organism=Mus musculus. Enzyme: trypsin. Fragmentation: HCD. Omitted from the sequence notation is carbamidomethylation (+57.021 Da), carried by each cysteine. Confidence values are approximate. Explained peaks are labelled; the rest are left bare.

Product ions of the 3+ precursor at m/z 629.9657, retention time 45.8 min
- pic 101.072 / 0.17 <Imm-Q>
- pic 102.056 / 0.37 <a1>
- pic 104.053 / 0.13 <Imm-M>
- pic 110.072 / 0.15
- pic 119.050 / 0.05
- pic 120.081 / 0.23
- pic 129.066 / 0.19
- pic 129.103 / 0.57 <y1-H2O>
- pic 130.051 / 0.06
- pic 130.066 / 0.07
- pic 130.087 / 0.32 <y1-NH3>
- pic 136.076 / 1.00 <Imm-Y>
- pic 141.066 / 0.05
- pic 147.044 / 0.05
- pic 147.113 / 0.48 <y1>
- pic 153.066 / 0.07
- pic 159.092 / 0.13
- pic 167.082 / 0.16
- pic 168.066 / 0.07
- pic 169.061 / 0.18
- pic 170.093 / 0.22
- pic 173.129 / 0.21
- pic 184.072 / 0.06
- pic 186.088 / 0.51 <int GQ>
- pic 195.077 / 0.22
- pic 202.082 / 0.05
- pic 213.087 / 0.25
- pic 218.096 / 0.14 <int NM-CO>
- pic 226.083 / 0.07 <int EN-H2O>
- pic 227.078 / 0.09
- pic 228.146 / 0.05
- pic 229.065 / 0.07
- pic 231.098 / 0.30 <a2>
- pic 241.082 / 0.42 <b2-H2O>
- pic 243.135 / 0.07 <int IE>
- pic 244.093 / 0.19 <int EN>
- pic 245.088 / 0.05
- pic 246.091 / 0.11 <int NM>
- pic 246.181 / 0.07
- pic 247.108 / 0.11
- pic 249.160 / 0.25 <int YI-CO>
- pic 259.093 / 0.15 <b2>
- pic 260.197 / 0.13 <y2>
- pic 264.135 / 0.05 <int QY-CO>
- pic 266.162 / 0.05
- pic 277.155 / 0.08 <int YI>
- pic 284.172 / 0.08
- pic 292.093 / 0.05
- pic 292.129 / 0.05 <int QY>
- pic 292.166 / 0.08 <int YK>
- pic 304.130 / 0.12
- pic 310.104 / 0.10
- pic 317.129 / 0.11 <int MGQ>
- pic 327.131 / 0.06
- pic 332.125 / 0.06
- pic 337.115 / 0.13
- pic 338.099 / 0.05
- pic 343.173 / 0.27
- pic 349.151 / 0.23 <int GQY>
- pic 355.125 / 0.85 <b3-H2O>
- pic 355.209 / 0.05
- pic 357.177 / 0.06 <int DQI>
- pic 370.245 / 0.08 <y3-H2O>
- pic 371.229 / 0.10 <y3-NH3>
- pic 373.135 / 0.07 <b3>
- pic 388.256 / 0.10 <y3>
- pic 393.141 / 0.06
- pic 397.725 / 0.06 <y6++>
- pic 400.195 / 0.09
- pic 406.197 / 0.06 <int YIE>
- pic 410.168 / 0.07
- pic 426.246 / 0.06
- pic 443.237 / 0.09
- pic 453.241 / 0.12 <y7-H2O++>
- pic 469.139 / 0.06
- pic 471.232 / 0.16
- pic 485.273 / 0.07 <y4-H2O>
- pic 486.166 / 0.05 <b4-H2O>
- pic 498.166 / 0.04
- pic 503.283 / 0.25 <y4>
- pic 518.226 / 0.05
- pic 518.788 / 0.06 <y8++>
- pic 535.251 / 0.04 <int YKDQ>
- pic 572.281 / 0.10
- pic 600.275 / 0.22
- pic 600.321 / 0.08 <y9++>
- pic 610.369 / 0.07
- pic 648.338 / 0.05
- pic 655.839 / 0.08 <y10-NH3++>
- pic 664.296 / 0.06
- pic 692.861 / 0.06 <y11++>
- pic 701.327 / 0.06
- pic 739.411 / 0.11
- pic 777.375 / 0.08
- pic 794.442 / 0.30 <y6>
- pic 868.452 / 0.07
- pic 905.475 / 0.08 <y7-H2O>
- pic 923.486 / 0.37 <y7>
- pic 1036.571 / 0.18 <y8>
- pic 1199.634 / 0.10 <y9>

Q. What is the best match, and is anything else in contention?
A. EENMGQYIEYKDQIK (prob. 99%)